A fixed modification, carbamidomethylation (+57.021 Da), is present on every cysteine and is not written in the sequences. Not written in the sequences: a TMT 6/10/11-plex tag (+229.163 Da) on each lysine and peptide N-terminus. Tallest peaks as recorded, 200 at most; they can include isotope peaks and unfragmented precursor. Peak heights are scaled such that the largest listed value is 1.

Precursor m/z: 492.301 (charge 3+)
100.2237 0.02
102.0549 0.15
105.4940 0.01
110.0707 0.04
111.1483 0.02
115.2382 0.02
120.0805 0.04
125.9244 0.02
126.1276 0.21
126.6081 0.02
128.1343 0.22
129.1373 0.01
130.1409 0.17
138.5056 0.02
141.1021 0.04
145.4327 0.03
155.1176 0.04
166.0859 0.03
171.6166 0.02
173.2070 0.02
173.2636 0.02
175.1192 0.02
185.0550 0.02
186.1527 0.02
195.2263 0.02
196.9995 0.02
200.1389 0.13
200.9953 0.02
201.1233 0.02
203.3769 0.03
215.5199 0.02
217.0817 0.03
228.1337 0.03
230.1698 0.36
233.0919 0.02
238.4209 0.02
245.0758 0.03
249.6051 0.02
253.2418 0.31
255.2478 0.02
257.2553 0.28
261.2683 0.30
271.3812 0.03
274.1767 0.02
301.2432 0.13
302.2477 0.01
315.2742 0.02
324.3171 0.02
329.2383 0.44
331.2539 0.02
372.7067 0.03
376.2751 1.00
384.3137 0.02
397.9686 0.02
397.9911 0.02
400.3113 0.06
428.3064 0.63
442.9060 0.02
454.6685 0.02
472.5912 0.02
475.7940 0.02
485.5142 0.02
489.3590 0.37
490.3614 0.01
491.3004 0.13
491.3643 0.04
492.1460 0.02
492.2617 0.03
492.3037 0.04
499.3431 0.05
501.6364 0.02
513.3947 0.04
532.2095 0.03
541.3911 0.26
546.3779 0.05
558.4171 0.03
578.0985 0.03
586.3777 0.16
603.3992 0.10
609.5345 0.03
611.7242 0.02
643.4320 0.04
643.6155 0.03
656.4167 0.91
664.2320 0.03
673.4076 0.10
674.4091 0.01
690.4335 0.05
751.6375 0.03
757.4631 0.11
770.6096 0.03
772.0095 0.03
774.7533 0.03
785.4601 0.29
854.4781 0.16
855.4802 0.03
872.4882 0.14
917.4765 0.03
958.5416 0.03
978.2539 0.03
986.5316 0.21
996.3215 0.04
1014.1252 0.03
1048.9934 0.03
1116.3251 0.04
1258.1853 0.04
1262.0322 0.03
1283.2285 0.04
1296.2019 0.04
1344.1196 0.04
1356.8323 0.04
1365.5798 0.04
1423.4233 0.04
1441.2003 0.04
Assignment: VVIDESNIK
Certainty: 0.99
Explained intensity: 68% | Cleavages seen: 8 of 8 | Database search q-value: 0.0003 | Taxon: Mytilus galloprovincialis | Precursor neutral mass: 1473.881 Da | Residues whose order the peaks leave open: none
Explained peaks: 376.2751 = y1 +K | 489.3590 = y2 +I | 603.3992 = y3 +N | 690.4335 = y4 +S | 329.2383 = b1 +V | 428.3064 = b2 +V | 541.3911 = b3 +I | 656.4167 = b4 +D | 785.4601 = b5 +E | 872.4882 = b6 +S | 986.5316 = b7 +N | 586.3777 = y3-NH3 | 673.4076 = y4-NH3 | 917.4765 = y6-NH3 | 854.4781 = b6-H2O | 301.2432 = a1 | 400.3113 = a2 | 513.3947 = a3 | 757.4631 = a5 | 958.5416 = a7 | 492.3037 = p^3+ | 200.1389 = int. NI-CO | 217.0817 = int. ES | 228.1337 = int. NI | 245.0758 = int. DE | 102.0549 = immonium E | 230.1698 = cleaved tag | 126.1276 = reporter | 128.1343 = reporter | 129.1373 = reporter | 130.1409 = reporter | 302.2477 = a1 isotope | 490.3614 = y2 isotope | 674.4091 = y4-NH3 isotope | 855.4802 = b6-H2O isotope

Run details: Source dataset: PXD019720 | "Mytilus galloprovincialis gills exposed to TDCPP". The sample was prepared from Mytilus galloprovincialis. Recorded for this sample: run type: fraction series; material: gills; mixed conditions: control, solvent control (acetone) and TDCPP 10 µg/L at 7 and 28 days; extract: high pH reversed-phase peptide fraction; fraction: fraction 4. Cleaved with trypsin. Spectra were acquired on LTQ Orbitrap Elite.